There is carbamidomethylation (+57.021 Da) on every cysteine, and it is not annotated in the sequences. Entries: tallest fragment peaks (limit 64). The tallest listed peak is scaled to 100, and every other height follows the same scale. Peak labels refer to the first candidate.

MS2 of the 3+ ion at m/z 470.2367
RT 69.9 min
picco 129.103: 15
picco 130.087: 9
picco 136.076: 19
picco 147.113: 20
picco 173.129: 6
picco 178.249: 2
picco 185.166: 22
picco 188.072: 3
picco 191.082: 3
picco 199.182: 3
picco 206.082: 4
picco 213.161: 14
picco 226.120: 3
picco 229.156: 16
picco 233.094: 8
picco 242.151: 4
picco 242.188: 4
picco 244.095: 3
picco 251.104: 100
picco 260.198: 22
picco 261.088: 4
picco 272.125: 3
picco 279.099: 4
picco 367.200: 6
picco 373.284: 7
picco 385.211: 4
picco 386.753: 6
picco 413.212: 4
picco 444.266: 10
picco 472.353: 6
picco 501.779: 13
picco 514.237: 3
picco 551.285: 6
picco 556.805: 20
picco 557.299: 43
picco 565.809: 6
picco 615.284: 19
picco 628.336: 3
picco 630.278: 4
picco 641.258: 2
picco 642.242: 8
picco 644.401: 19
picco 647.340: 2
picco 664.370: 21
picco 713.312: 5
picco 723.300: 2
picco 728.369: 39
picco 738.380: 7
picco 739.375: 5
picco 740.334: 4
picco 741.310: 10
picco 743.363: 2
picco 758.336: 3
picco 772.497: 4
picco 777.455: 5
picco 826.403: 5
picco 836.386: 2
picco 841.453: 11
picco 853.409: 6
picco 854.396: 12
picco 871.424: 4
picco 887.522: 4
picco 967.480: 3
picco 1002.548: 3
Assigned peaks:
  129.103 y1-H2O
  130.087 y1-NH3
  136.076 immonium Y
  147.113 y1
  242.188 y2-H2O
  244.095 QD internal
  251.104 a2
  260.198 y2
  261.088 b2-H2O
  272.125 GDV internal
  279.099 b2
  373.284 y3
  385.211 GDVI internal
  386.753 y7^2+
  444.266 y8^2+
  472.353 y4
  501.779 y9^2+
  556.805 y10-H2O^2+
  557.299 y10-NH3^2+
  565.809 y10^2+
  644.401 y6
  647.340 y11^2+
  772.497 y7
  887.522 y8
  1002.548 y9
Top candidate: DYQDDKGDVILK
Certainty: 99%
Formula: C61H97N15O23; Precursor error: +0.1 ppm; Intensity explained: 55%; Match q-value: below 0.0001; Protein: Eukaryotic translation initiation factor 4C (eif-1.a, Q9TXU7); Residues: 83-94; Taxon: Caenorhabditis elegans
Probable second peptide in the scan: VLITM(ox)YGK (2+), giving b2 213.161, y3 367.200, y4 514.237, y5 615.284, y6 728.369, y7 841.453

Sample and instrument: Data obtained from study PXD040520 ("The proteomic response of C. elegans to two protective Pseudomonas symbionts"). The material is from Caenorhabditis elegans. The sample was digested using trypsin. The fragmentation method was HCD, and the measurements were made on Orbitrap Fusion Lumos.